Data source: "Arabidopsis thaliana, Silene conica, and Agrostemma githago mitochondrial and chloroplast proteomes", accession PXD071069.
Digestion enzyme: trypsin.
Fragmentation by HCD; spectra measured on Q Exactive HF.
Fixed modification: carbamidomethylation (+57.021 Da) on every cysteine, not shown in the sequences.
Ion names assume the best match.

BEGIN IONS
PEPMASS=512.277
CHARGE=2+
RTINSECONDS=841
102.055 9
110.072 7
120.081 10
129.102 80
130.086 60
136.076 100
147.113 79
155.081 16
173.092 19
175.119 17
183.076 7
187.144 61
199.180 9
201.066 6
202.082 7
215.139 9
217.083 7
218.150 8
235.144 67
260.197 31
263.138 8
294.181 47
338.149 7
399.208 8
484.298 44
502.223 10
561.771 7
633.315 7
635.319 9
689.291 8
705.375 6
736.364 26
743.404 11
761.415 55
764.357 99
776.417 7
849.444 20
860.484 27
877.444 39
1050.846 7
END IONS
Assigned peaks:
102.055  imm E
129.102  y1-18
130.086  y1-17
136.076  imm Y
147.113  y1
235.144  a2
260.197  y2
263.138  b2
502.223  internal SREE
635.319  b5
736.364  a6
743.404  y6-18
761.415  y6
764.357  b6
849.444  a7
860.484  y7
877.444  b7
Top candidate: YVSREELK
Probability correct: 98%
PTMs: none | Monoisotopic mass: 1022.5397 Da | Observed mass: 1022.539 Da | Order not fixed by the main ion series: S3-E5